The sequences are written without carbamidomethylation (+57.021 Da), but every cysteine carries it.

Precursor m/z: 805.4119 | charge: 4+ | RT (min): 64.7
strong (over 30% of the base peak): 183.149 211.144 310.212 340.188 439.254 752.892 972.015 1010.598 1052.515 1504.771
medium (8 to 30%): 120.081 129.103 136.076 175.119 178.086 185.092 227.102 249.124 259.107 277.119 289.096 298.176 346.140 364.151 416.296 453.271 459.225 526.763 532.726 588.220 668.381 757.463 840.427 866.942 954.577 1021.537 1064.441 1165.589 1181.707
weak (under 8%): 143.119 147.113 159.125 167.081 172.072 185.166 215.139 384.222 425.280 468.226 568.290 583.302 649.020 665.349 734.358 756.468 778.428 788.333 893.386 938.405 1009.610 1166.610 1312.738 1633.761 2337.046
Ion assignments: 175.119 y1 +R, 416.296 y3 +LK, 668.381 y5 +HD, 840.427 y7 +GD, 1052.515 y9 +PD, 526.763 y9^2, 1165.589 y10 +L, 583.302 y10^2, 1504.771 y13 +PEI, 752.892 y13^2, 866.942 y15^2 +VE, 972.015 y17^2 +PI, 1021.537 y18^2 +V, 277.119 b2 +(ac)-YA, 364.151 b3 +S, 893.386 b7, 1064.441 b9 +NG, 259.107 b2-18, 346.140 b3-18, 459.225 b4-18, 178.086 a1, 249.124 a2, 172.072 int. NG, 183.149 int. PI-28, 211.144 int. PI, 227.102 int. EP, 289.096 int. CQ, 310.212 int. IVP, 340.188 int. PEI, 384.222 int. NGIV, 439.254 int. PIVE, 453.271 int. PEIL, 665.349 int. PIVEPE, 136.076 imm(Y)
Sequence: (ac)-YASICQQNGIVPIVEPEILPDGDHDLKR (confidence 85%); something else (confidence 15%)
Formula: C141H224N38O46S | Mass error: +3.3 ppm | Explained intensity: 76% | Bonds covered: 14 of 27 | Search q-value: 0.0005 | Order not fixed by the main ion series: Y1-A2, I4-Q7, N8-G9, P12-I13, V14-E15, P16-I18, P20-D21, G22-D23, H24-D25, L26-K27

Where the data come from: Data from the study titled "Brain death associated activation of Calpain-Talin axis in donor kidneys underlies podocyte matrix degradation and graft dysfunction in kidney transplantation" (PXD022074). Origin (species): Homo sapiens. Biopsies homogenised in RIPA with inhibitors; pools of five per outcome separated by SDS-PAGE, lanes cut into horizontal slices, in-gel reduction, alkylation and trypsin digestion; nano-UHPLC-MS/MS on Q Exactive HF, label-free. Proteolysis was carried out with trypsin. Spectra from Q Exactive HF.